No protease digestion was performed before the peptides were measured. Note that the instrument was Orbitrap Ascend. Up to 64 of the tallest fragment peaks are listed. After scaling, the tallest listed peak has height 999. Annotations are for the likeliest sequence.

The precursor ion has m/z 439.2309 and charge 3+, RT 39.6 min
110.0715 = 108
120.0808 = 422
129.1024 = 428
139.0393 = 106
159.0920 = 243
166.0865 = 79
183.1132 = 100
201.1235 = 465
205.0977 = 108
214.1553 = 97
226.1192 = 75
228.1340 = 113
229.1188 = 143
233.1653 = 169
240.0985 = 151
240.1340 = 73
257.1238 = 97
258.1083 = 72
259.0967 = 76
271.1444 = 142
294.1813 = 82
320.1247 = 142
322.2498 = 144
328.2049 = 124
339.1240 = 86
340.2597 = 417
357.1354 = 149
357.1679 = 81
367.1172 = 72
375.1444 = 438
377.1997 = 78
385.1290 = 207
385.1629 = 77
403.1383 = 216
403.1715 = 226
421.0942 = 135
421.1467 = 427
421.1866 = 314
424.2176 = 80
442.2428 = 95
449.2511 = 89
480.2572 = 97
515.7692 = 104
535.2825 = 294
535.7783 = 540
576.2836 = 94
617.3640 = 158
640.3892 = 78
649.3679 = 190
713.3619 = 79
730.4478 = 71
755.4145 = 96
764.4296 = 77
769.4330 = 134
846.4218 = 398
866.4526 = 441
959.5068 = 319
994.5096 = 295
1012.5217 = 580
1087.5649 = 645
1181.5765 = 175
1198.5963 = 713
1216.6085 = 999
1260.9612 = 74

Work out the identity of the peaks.
205.0977 y1 +W, 320.1247 y2 +D, 576.2836 y4 +KQ, 846.4218 y6 +NR, 959.5068 y7 +I, 480.2572 y7^2+, 1087.5649 y8 +Q, 1216.6085 y9 +E, 229.1188 b2 +VE, 535.2825 y8-H2O^2+, 535.7783 y8-NH3^2+, 1198.5963 y9-H2O, 201.1235 a2, 159.0920 immonium W

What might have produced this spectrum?
- VEQINRKQDW | 99%

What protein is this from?
Fermitin family homolog 3 (FERMT3, Q86UX7), residues 50 to 59.

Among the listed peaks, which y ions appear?
y1, y2, y4, y6, y7, y8 and y9.

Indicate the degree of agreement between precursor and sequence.
The error is +2.1 ppm relative to the theoretical m/z of 439.2300.